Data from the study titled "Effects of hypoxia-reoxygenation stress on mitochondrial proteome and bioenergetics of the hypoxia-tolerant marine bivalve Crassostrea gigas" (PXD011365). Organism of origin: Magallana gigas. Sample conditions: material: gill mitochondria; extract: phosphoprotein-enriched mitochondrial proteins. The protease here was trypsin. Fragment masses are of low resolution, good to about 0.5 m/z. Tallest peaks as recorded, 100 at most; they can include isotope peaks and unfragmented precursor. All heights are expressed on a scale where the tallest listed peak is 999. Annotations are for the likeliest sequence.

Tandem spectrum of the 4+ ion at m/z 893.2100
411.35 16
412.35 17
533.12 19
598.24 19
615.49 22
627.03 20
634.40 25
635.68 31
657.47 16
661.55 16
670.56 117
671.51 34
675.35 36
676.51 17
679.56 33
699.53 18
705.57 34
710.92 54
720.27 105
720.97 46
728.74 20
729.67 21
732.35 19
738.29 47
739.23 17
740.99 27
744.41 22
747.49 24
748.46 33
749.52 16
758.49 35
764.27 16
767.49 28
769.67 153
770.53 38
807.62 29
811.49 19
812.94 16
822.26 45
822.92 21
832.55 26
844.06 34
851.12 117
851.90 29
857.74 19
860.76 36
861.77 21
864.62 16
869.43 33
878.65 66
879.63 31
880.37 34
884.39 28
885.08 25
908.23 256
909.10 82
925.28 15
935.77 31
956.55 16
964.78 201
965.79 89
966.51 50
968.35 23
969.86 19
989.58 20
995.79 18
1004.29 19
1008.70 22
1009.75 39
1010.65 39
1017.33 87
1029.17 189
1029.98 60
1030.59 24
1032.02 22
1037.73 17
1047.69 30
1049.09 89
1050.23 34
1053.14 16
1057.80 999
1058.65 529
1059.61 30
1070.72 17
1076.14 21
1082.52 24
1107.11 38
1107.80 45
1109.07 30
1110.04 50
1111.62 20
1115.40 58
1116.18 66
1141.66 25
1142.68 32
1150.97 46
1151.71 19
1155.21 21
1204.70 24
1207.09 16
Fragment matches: y19^2 at 1057.80, y16^2 at 908.23, y17^2 at 964.78, y18^2 at 1029.17, y14^2 at 769.67, b13-H2O^2 at 670.56, y15^2 at 851.12, b19^2 at 1017.33, y20^2 at 1107.11, b6 at 675.35, b11 at 1141.66, b6 M+1 at 676.51
Ranking:
1) LLTSEMGKPLAESVGELNYGAGFLELFAEEAKR (almost certain, 99%)
Modifications: none; Chemical formula: C160H253N39O51S; Explained intensity: 41%; Bonds covered: 9 of 32